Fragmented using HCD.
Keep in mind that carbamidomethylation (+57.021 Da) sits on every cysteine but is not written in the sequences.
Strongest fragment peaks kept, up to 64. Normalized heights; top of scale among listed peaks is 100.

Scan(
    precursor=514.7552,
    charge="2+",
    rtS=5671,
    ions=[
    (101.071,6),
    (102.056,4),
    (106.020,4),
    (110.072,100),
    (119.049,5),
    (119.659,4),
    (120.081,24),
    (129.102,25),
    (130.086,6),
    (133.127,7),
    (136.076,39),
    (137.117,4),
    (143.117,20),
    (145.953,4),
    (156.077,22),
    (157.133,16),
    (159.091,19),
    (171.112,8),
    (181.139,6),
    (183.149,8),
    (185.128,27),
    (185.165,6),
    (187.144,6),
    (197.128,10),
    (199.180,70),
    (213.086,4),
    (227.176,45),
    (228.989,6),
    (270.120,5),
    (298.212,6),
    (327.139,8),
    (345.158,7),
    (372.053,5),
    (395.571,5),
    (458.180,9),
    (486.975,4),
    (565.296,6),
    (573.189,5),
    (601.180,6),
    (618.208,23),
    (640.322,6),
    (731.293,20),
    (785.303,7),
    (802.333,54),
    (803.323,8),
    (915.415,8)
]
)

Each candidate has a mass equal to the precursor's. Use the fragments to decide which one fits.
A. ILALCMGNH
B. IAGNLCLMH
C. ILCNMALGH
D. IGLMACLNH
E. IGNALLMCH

ILALCMGNH, candidate A. Matched ions (b and y): 10 for A, 3 for B, 4 for C, 4 for D and 3 for E.

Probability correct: 99%
Matched peaks:
Imm-H: 110.072
y1: 156.077
internal-LA-CO: 157.133
internal-LA: 185.128
a2: 199.180
b2: 227.176
y2: 270.120
b3: 298.212
y3: 327.139
internal-ALC: 345.158
y4: 458.180
y5-NH3: 601.180
y5: 618.208
y6: 731.293
y7-NH3: 785.303
y7: 802.333
y8: 915.415